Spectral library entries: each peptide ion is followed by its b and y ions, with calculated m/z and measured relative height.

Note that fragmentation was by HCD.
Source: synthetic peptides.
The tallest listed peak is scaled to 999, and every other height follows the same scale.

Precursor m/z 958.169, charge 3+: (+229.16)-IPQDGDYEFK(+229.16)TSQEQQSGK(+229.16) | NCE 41
peak 343.254 999 <b1>
peak 376.276 180 <y1>
peak 433.297 290 <y2>
peak 520.329 320 <y3>
peak 568.366 50 <b3>
peak 648.388 160 <y4>
peak 683.393 180 <b4>
peak 776.446 140 <y5>
peak 789.946 60 <y10^2+>
peak 826.440 40 <b10^2+>
peak 855.441 130 <b6>
peak 863.480 100 <y11^2+>
peak 905.489 110 <y6>
peak 1009.533 50 <y13^2+>
peak 1033.548 40 <y7>
peak 1095.558 80 <y15^2+>
peak 1120.580 120 <y8>
peak 1221.627 120 <y9>
peak 1265.627 60 <y18^2+>

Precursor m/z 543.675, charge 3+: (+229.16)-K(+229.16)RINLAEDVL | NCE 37
peak 132.102 100 <y1>
peak 231.170 20 <y2>
peak 485.832 10 <b4^2+>
peak 542.374 10 <b5^2+>
peak 577.892 30 <b6^2+>
peak 642.414 60 <b7^2+>
peak 699.927 999 <b8^2+>
peak 749.461 50 <b9^2+>

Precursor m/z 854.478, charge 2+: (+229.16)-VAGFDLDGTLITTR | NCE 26
peak 175.119 150 <y1>
peak 276.167 30 <y2>
peak 329.239 470 <b1>
peak 377.214 70 <y3>
peak 400.276 320 <b2>
peak 457.297 90 <b3>
peak 490.298 40 <y4>
peak 603.382 30 <y5>
peak 604.366 90 <b4>
peak 719.393 529 <b5>
peak 761.452 999 <y7>
peak 832.477 370 <b6>
peak 876.479 50 <y8>
peak 947.504 809 <b7>
peak 989.563 460 <y9>
peak 1004.525 10 <b8>
peak 1104.589 80 <y10>
peak 1105.573 70 <b9>
peak 1218.657 70 <b10>
peak 1308.679 160 <y12>
peak 1331.741 90 <b11>
peak 1379.717 310 <y13>
peak 1432.788 20 <b12>
peak 1533.836 40 <b13>

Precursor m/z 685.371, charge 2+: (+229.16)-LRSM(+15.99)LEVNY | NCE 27
peak 182.081 130 <y1>
peak 296.124 310 <y2>
peak 343.254 30 <b1>
peak 367.215 30 <b4^2+>
peak 395.193 50 <y3>
peak 423.757 30 <b5^2+>
peak 488.278 529 <b6^2+>
peak 499.355 40 <b2>
peak 524.235 10 <y4>
peak 537.813 370 <b7^2+>
peak 594.834 999 <b8^2+>
peak 733.423 20 <b4>
peak 846.507 20 <b5>
peak 975.549 260 <b6>
peak 1027.488 20 <y8>
peak 1074.618 230 <b7>
peak 1188.661 70 <b8>

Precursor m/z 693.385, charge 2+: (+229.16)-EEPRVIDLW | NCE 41
peak 205.097 200 <y1>
peak 318.181 40 <y2>
peak 359.213 350 <b1>
peak 371.208 340 <b4^2+>
peak 420.742 70 <b5^2+>
peak 477.285 90 <b6^2+>
peak 488.255 829 <b2>
peak 534.798 999 <b7^2+>
peak 585.308 40 <b3>
peak 591.340 40 <b8^2+>
peak 840.478 50 <b5>
peak 898.515 759 <y7>
peak 1027.557 100 <y8>
peak 1068.589 110 <b7>

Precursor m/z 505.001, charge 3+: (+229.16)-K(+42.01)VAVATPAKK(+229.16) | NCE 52
peak 200.642 80 <b1^2+>
peak 250.176 20 <b2^2+>
peak 252.689 20 <y2^2+>
peak 285.694 30 <b3^2+>
peak 288.208 60 <y3^2+>
peak 336.734 20 <y4^2+>
peak 376.276 859 <y1>
peak 400.276 999 <b1>
peak 499.344 739 <b2>
peak 504.371 210 <y2>
peak 505.316 110 <b8^2+>
peak 570.381 679 <b3>
peak 575.408 180 <y3>
peak 669.450 170 <b4>
peak 672.461 80 <y4>
peak 740.487 40 <b5>

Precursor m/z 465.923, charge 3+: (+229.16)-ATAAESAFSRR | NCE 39
peak 166.114 30 <y2^2+>
peak 175.119 839 <y1>
peak 209.630 40 <y3^2+>
peak 283.164 140 <y4^2+>
peak 301.207 180 <b1>
peak 318.682 130 <y5^2+>
peak 331.220 30 <y2>
peak 362.198 959 <y6^2+>
peak 402.255 320 <b2>
peak 418.252 100 <y3>
peak 426.720 60 <y7^2+>
peak 462.238 100 <y8^2+>
peak 473.292 999 <b3>
peak 497.757 90 <y9^2+>
peak 544.329 879 <b4>
peak 565.320 120 <y4>
peak 611.325 180 <b10^2+>
peak 636.358 60 <y5>
peak 673.372 440 <b5>
peak 723.390 70 <y6>
peak 760.404 120 <b6>
peak 831.441 50 <b7>
peak 852.432 30 <y7>
peak 923.469 20 <y8>
peak 978.509 20 <b8>
peak 994.506 10 <y9>
peak 1065.541 10 <b9>

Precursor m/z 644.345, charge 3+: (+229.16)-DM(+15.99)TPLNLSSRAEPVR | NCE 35
peak 175.119 999 <y1>
peak 274.187 10 <y2>
peak 345.197 240 <b1>
peak 364.214 30 <y6^2+>
peak 371.240 609 <y3>
peak 407.730 40 <y7^2+>
peak 451.246 20 <y8^2+>
peak 492.233 30 <b2>
peak 500.283 50 <y4>
peak 507.788 30 <y9^2+>
peak 564.810 10 <y10^2+>
peak 571.320 110 <y5>
peak 593.280 150 <b3>
peak 621.352 10 <y11^2+>
peak 669.878 460 <y12^2+>
peak 720.402 50 <y13^2+>
peak 780.898 40 <b12^2+>
peak 793.920 10 <y14^2+>
peak 803.417 30 <b5>
peak 829.424 10 <b13^2+>
peak 878.959 20 <b14^2+>
peak 917.460 30 <b6>

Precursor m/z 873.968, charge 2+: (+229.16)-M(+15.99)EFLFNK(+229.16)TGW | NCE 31
peak 377.206 197 <b1>
peak 506.248 279 <b2>
peak 653.317 246 <b3>
peak 692.889 360 <b7^2+>
peak 720.424 377 <y4>
peak 743.412 393 <b8^2+>
peak 766.401 295 <b4>
peak 771.923 360 <b9^2+>
peak 834.467 737 <y5>
peak 913.469 131 <b5>
peak 981.536 999 <y6>
peak 1027.512 115 <b6>
peak 1094.620 606 <y7>
peak 1241.688 704 <y8>
peak 1370.731 622 <y9>

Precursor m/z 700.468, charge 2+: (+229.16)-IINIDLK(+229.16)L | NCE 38
peak 132.102 80 <y1>
peak 343.254 999 <b1>
peak 456.338 579 <b2>
peak 489.360 430 <y2>
peak 570.381 320 <b3>
peak 602.444 819 <y3>
peak 634.921 300 <b7^2+>
peak 683.465 160 <b4>
peak 717.471 270 <y4>
peak 798.492 789 <b5>
peak 830.555 220 <y5>
peak 911.576 130 <b6>
peak 944.598 390 <y6>
peak 1057.682 639 <y7>